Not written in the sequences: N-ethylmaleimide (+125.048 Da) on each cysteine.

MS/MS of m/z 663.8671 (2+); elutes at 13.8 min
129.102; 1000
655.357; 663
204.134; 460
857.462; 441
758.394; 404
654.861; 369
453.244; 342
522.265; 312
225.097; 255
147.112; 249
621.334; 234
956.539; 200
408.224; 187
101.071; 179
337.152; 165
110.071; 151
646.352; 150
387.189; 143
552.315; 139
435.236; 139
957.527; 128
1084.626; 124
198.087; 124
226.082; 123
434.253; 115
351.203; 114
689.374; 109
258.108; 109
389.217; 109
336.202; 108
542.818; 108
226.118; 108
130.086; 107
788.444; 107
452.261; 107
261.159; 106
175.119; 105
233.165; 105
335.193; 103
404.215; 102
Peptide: QNKVVHVNGFGK
Confidence in the match: near certain, 99%
Modifications: none | Chemical formula: C59H95N19O16 | Species: Rattus norvegicus
Marked peaks:
129.10: y1-H2O+
655.36: parent-NH3++
204.13: y2+
857.46: y8+
758.39: y7+
654.86: parent-H2O++
453.24: b4-NH3+
522.27: y5+
225.10: b2-H2O+
147.11: y1+
621.33: y6+
956.54: y9+
408.22: y4+
101.07: a1+
110.07: imm(H)
552.32: b5-NH3+
1084.63: y10+
226.08: b2-NH3+
351.20: y3+
689.37: b6-NH3+
336.20: VVH internal
542.82: y10++
130.09: y1-NH3+
788.44: b7-NH3+
452.26: b4-H2O+

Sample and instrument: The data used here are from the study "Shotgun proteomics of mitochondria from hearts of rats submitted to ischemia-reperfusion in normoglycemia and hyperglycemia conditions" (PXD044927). The sample derives from Rattus norvegicus. Conditions of this sample: material: cardiac mitochondria; treatment: ex vivo ischemia-reperfusion; medium: hyperglycemic Krebs-Henseleit buffer. Digestion protease: trypsin. Data were collected on Q Exactive HF.